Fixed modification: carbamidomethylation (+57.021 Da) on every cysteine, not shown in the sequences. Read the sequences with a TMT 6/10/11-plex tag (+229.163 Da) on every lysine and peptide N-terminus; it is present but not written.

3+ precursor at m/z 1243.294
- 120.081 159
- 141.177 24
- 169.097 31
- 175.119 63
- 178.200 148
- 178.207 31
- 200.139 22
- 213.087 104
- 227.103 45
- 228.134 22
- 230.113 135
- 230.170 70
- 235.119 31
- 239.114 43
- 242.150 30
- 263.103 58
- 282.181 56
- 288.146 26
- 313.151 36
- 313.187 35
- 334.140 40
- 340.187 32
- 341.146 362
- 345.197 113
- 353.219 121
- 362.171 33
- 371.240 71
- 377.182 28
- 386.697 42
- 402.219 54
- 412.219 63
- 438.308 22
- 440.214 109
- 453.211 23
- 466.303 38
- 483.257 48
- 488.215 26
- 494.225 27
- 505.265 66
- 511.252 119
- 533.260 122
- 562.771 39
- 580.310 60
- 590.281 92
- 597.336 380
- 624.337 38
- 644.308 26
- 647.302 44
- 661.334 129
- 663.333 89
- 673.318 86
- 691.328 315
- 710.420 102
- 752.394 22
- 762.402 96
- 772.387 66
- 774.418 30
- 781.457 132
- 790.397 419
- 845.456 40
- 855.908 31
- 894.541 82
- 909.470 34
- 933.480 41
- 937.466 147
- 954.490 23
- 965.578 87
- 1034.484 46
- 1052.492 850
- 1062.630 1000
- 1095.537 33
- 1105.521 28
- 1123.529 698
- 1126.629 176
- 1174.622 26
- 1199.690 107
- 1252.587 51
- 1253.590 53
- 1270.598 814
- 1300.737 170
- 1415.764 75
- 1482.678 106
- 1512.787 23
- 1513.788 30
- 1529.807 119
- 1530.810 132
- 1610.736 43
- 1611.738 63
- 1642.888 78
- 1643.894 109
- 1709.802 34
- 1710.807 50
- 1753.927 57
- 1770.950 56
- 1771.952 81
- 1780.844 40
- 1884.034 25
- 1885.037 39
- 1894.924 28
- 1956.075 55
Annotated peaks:
mz,ion
120.08,F immonium
169.10,int(PA)
175.12,y1
200.14,int(QV-CO)
213.09,int(PD)
227.10,int(PE)
228.13,int(QV)
230.17,tag ion
235.12,int(HP)
239.11,int(TH)
242.15,int(IQ)
263.10,int(FD)
282.18,int(PAL)
313.19,int(AIQ)
334.14,int(FDA)
340.19,int(IPE)
341.15,int(PDQ)
345.20,b1
353.22,int(PALA)
362.17,int(VFD)
371.24,y3-CH4SO
402.22,b2
440.21,int(PDQV)
466.30,int(PALAI)
488.22,int(FPDQ)
505.27,a3
511.25,int(PDQVA)
533.26,b3
590.28,b4
597.34,y5-CH4SO
624.34,int(PDQVAI)
644.31,y5-NH3
661.33,y5
663.33,a5
673.32,b5-H2O
691.33,b5
710.42,y6-CH4SO
762.40,a6
772.39,b6-H2O
774.42,y6
781.46,y7-CH4SO
790.40,b6
845.46,y7
894.54,y8-CH4SO
909.47,y16-NH3^2
937.47,b7
965.58,y9-CH4SO
1034.48,b8-H2O
1052.49,b8
1062.63,y10-CH4SO
1095.54,a9
1105.52,b9-H2O
1123.53,b9
1126.63,y10
1199.69,y11-CH4SO
1252.59,b10-H2O
1253.59,b10-H2O iso1
1270.60,b10
1300.74,y12-CH4SO
1415.76,y13-CH4SO
1482.68,b12
1529.81,y14-CH4SO
1530.81,y14-CH4SO iso1
1610.74,b13
1611.74,b13 iso1
1642.89,y15-CH4SO
1643.89,y15-CH4SO iso1
1709.80,b14
1710.81,b14 iso1
1770.95,y16-CH4SO
1771.95,y16-CH4SO iso1
1780.84,b15
1884.03,y17-CH4SO
1885.04,y17-CH4SO iso1
Likeliest peptide: DGMGTVFDAFPDQVAIQLNDTHPALAIPELM[Oxidation]R, probability 0.99
Modified residues: oxidation on M31
Theoretical neutral mass: 3726.8589 Da
Matched intensity: 89%
Bond coverage: 19 of 31
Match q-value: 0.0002
Species: Mus musculus
Stretches of unproven order: P11-D12, I16-H22, P23-L25, P28-M31

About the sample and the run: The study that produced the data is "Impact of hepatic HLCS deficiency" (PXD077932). The sample analysed here came from Mus musculus. Experimental condition: run type: fraction series; material: liver; genotype: Hlcs floxed; time: 24 h fasted; tmt mix: eGFP-injected control and iCre-injected Hlcs liver knockout; fraction: 4. Protease for the digest: trypsin. Precursors were fragmented using HCD; instrument: Orbitrap Fusion Lumos.